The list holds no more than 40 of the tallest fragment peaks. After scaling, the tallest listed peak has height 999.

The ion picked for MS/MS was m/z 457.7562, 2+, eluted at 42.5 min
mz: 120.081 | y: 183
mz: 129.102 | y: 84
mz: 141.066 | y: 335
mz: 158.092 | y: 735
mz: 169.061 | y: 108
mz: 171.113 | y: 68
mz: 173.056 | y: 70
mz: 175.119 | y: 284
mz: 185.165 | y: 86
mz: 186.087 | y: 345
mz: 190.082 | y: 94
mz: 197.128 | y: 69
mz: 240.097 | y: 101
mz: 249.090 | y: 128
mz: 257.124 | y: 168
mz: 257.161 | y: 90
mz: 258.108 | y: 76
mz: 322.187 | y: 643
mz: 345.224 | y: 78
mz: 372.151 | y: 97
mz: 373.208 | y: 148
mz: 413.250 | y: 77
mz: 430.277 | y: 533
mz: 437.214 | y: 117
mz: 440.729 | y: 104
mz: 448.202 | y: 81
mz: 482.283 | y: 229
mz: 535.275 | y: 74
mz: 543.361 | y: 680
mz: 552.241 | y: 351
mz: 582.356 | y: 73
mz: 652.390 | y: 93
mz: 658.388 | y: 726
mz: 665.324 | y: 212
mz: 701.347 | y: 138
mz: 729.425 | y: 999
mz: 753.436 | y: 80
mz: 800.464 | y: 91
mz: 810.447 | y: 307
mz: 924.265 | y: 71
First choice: NAADIGVVR (confident)
Calculated monoisotopic mass: 913.4981 Da; Mass error: -0.3 ppm; Matched intensity: 57%; Protein's organism: Chlamydomonas reinhardtii; Order taken from the database: G6-V8
Interpreted peaks: 158.092 a2; 169.061 b2-NH3; 171.113 IG internal; 175.119 y1; 186.087 b2; 240.097 b3-NH3; 257.124 b3; 257.161 y2-NH3; 258.108 AAD internal; 372.151 b4; 413.250 y4-NH3; 430.277 y4; 543.361 y5; 658.388 y6; 729.425 y7; 800.464 y8

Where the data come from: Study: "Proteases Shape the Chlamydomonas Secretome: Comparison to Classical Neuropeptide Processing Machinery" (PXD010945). This sample is of Chlamydomonas reinhardtii origin. Sample details: material: soluble secretome of mating gametes; extract: SDS-PAGE gel slice, tryptic digest. The sample was digested using trypsin. For these measurements the instrument was Orbitrap Fusion.